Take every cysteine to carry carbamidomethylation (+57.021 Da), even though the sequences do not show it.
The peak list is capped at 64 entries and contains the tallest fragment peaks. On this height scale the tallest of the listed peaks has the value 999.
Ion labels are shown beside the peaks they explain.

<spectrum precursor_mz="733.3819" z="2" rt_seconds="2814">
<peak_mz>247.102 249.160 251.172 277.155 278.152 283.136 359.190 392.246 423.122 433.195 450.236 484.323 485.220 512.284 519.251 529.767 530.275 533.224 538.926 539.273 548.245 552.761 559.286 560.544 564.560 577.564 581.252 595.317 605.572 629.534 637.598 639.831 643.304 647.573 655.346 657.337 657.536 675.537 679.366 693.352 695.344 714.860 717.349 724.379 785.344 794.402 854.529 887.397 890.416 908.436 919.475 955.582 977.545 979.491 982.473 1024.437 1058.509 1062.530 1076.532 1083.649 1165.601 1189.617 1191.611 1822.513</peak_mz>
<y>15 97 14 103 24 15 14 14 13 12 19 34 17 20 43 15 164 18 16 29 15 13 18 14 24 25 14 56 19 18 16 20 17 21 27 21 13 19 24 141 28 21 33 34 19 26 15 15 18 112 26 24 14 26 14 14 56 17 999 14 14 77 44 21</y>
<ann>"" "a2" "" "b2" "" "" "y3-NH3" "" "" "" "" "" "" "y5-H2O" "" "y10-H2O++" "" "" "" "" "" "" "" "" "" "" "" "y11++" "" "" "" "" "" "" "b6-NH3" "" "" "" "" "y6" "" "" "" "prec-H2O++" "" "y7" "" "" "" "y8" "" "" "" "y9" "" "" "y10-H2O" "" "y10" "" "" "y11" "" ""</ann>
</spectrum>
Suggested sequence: YLIPANTYPGQTK
Assignment confidence: confident
Lower-ranked matches: nothing close
Chemical formula: C68H104N16O20 | Theoretical neutral mass: 1464.7613 Da | Precursor error: -8.2 ppm | Bond coverage: 6 of 12 | Precursor neutral mass: 1464.749 Da | Order not shown by the fragments: Y1-L2, Y8-K13

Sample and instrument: Digestion of the proteins employed trypsin. Mass spectrometer: timsTOF Pro.